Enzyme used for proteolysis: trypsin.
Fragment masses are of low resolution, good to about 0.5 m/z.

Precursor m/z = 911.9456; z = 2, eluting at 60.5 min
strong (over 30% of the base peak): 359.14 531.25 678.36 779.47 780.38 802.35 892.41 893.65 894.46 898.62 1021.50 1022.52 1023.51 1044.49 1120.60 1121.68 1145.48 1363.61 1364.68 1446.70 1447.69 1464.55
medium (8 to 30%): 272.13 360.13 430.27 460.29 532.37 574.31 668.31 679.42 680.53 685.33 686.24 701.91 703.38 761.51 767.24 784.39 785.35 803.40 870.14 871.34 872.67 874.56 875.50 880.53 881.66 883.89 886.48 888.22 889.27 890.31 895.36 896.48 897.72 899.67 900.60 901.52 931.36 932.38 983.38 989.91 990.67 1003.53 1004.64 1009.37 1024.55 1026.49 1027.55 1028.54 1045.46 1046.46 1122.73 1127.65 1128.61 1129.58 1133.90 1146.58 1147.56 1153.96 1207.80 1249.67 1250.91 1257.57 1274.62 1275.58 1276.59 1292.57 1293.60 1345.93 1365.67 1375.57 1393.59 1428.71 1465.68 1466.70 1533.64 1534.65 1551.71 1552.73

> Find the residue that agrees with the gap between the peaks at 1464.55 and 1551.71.
A residue mass of 87.03, that of serine (S), matches the observed gap of 87.16.

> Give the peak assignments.
272.13,y2 +PR
359.14,y3 +S
430.27,y4 +A
531.25,y5 +T
678.36,y6 +F
779.47,y7 +T
892.41,y8 +L
1021.50,y9 +E
1120.60,y10 +V
1249.67,y11 +E
1363.61,y12 +N
460.29,b5
574.31,b6 +N
703.38,b7 +E
802.35,b8 +V
931.36,b9 +E
1044.49,b10 +L
1145.48,b11 +T
1292.57,b12 +F
1393.59,b13 +T
1464.55,b14 +A
1551.71,b15 +S
1003.53,y9-H2O
685.33,b7-H2O
686.24,b7-NH3
784.39,b8-H2O
1026.49,b10-H2O
1274.62,b12-H2O
1375.57,b13-H2O
1446.70,b14-H2O
1533.64,b15-H2O
1534.65,b15-NH3
360.13,y3 M+1
532.37,y5 M+1
679.42,y6 M+1
780.38,y7 M+1
803.40,b8 M+1
932.38,b9 M+1
1022.52,y9 M+1
1045.46,b10 M+1
1121.68,y10 M+1
1146.58,b11 M+1
1293.60,b12 M+1
1364.68,y12 M+1
1447.69,b14-H2O M+1
1465.68,b14 M+1
1552.73,b15 M+1

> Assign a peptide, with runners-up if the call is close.
  SGSDINEVELTFTASPR (prob. 99%)

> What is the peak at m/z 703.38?
You are looking at b7 at m/z 703.38, which corresponds to the first 7 residues (SGSDINE), charge 1+.

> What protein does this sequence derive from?
Phage tail protein (C4618_02670, A0A0H1W4H1, Streptococcus agalactiae), residues 142 to 158; number of other genes with the same peptide: 7.